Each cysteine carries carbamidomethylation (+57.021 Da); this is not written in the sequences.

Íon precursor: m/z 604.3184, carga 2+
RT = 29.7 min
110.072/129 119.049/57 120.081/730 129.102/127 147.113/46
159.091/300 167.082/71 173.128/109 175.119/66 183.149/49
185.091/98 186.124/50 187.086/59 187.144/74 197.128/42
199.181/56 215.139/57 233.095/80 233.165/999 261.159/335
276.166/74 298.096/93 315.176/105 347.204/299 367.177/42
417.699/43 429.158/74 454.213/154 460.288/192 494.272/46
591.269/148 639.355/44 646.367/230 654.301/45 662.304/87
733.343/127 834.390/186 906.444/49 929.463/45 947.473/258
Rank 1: FILTAAHCFK
Confidence: near certain, 99%
Calculated monoisotopic mass: 1206.6220 Da | Precursor error: +0.2 ppm | Share of listed intensity explained: 63% | Bonds covered: 7 of 9 | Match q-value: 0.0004 | Neutral mass: 1206.622 Da
Annotation: y1 (147.113), y3 (454.213), y4 (591.269), y5 (662.304), y6 (733.343), y6++ (367.177), y7 (834.390), y7++ (417.699), y8 (947.473), b2 (261.159), y1-H2O (129.102), y8-H2O (929.463), a2 (233.165), int(LT-CO) (187.144), int(LT-H2O) (197.128), int(LT) (215.139), int(HC) (298.096), imm(H) (110.072), imm(F) (120.081)

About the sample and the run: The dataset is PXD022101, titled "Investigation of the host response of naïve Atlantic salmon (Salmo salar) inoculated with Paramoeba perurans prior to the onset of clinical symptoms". Organism: Salmo salar. Experimental condition: material: blood serum. For digestion, trypsin was used. Setup: Q Exactive, HCD.